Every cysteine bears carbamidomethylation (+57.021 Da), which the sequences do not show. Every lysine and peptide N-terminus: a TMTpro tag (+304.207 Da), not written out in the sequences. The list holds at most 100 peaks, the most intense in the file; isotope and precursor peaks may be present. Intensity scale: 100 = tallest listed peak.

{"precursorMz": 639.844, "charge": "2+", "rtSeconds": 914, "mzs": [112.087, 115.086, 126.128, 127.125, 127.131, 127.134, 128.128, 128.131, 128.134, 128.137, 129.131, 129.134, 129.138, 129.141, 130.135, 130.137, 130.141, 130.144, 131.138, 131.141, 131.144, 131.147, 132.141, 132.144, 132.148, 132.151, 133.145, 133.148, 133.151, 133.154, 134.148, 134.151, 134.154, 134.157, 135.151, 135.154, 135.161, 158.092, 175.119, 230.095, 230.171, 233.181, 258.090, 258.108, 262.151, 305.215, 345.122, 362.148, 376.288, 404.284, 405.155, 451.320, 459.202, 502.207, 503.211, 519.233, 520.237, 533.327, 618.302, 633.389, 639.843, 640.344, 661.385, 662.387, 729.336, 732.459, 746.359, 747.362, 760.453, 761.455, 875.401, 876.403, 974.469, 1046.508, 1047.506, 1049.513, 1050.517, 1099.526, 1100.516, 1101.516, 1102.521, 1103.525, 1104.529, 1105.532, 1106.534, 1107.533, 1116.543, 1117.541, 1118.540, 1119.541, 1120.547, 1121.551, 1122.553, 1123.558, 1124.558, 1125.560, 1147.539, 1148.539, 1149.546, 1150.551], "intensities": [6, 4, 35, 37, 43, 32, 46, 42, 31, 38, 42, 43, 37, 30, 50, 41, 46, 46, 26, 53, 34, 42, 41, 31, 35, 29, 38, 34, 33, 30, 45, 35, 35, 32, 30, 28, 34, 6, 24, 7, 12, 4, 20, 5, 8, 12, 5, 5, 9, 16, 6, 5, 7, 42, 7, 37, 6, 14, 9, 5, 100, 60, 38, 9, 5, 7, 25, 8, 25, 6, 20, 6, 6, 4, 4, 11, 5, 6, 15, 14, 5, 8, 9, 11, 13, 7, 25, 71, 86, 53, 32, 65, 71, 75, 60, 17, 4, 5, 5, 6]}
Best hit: VEQVPCSR
How sure: 99%
Calculated mass: 1277.6723 Da
Order taken from the database: P5-C6
Fragment matches: 639.843 p++, 640.344 p++ 13C, 131.141 reporter, 130.135 reporter, 130.141 reporter, 130.144 reporter, 128.128 reporter, 134.148 reporter, 127.131 reporter, 129.134 reporter, 128.131 reporter, 131.147 reporter, 129.131 reporter, 502.207 y4-NH3, 132.141 reporter, 130.137 reporter, 661.385 b3, 128.137 reporter, 133.145 reporter, 129.138 reporter, 519.233 y4, 127.125 reporter, 126.128 reporter, 134.154 reporter, 132.148 reporter, 134.151 reporter, 133.148 reporter, 135.161 reporter, 131.144 reporter, 133.151 reporter, 127.134 reporter, 134.157 reporter, 132.144 reporter, 128.134 reporter, 129.141 reporter, 133.154 reporter, 135.151 reporter, 132.151 reporter, 135.154 reporter, 131.138 reporter, 746.359 y6, 760.453 b4, 175.119 y1, 875.401 y7, 404.284 b1, 533.327 b2, 305.215 cleaved tag, 662.387 b3 13C, 376.288 a1, 618.302 y5, 747.362 y6 13C, 262.151 y2, 732.459 a4, 503.211 y4-NH3 13C, 112.087 R-NH3 immonium, 876.403 y7 13C, 405.155 y3-NH3, 761.455 b4 13C, 520.237 y4 13C, 158.092 y1-NH3, 633.389 a3, 729.336 y6-NH3, 345.122 internal PCS

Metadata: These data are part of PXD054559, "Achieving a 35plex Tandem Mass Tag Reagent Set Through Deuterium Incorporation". The material is from Homo sapiens. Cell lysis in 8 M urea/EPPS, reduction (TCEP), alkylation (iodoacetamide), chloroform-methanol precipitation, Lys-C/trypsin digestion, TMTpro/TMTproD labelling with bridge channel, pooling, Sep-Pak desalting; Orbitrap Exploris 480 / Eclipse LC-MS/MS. Recorded for this sample: material: cells. The proteins were cleaved with trypsin. The data were collected using HCD fragmentation.